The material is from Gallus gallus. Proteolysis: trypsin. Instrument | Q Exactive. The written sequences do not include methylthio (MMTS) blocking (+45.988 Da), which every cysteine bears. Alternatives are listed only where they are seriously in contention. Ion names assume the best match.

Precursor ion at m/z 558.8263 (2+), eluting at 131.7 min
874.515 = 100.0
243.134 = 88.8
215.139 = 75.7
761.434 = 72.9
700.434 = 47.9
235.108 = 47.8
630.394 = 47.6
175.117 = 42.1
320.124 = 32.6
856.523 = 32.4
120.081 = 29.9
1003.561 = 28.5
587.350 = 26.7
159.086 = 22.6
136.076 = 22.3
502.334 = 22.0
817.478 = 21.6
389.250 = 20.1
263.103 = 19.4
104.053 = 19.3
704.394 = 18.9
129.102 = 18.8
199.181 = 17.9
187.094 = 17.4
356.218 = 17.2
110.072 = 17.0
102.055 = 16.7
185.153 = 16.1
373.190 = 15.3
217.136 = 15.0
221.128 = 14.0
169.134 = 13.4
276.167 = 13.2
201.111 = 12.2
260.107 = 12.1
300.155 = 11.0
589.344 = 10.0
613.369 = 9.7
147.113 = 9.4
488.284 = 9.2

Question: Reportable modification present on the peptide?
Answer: None to report.

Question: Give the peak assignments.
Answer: E immonium (102.055), M immonium (104.053), y1 (175.117), a2 (215.139), b2 (243.134), int MQ (260.107), y2 (276.167), b3 (356.218), int LMQ (373.190), y3 (389.250), y4 (502.334), y5-NH3 (613.369), y5 (630.394), y6 (761.434), y7 (874.515), y8 (1003.561)

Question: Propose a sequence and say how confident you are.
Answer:
#1 LELMQILTR: 85%
#2 LEIMQILTR: 15%